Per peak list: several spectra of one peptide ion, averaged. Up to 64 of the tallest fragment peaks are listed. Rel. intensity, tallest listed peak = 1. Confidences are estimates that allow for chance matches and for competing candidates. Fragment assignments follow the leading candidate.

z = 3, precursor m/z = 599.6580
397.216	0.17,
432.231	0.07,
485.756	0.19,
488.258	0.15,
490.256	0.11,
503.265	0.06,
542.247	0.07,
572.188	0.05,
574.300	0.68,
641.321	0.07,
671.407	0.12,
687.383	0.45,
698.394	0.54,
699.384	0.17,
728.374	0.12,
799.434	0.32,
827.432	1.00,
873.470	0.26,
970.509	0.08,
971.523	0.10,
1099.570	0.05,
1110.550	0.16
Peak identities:
827.43 b7
574.30 y5
698.39 b6
687.38 y6
799.43 a7
873.47 y7
485.76 y8^2
397.22 int(PWL)
1110.55 b9
488.26 b4
971.52 y8 13C
970.51 y8
432.23 y3
503.27 y4
1099.57 y9
Putative peptide: RPYAPLEPWLAAAWR - 99%
Modifications: none
Residues whose order the peaks leave open: R1-A4, P5-L6, A13-R15

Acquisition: The sample material stems from Zea mays. MS/MS fragmentation: CID.